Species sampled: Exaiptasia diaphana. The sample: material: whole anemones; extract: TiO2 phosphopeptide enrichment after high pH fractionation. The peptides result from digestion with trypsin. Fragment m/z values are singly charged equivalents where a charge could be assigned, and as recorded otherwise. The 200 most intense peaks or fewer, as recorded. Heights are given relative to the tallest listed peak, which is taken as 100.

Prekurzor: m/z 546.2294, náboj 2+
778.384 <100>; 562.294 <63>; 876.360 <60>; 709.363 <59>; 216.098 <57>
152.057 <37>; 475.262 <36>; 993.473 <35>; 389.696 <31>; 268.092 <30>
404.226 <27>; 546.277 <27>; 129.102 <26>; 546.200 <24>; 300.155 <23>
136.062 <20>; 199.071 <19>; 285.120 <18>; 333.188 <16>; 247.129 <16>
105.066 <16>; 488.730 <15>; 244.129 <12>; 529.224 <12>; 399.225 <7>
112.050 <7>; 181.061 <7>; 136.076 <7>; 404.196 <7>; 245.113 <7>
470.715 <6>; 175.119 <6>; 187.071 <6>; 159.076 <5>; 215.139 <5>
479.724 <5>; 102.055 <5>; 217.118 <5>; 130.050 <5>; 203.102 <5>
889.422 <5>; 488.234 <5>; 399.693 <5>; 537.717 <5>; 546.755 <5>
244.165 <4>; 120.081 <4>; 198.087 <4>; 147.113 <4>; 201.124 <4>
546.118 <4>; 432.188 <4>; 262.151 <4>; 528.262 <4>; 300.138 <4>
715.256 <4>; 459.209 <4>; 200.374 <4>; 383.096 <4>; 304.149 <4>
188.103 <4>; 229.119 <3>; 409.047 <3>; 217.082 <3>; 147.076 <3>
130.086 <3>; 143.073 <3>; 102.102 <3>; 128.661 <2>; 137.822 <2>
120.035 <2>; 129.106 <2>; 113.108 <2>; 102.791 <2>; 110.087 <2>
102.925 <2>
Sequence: SQS(ph)FSAAASR
Estimated confidence: 0.99
Elemental formula: C41H67N14O19P
Measured neutral mass: 1090.444 Da
Peak assignments: 120.081 (immonium F) | 159.076 (int. SA) | 175.119 (y1) | 188.103 (a2) | 198.087 (b2-H2O) | 199.071 (b2-NH3) | 216.098 (b2) | 262.151 (y2) | 285.120 (b3-H3PO4) | 333.188 (y3) | 383.096 (b3) | 389.696 (y8-H3PO4^2+) | 404.226 (y4) | 432.188 (b4-H3PO4) | 475.262 (y5) | 537.717 (precursor-NH3^2+) | 562.294 (y6) | 709.363 (y7) | 778.384 (y8-H3PO4) | 876.360 (y8)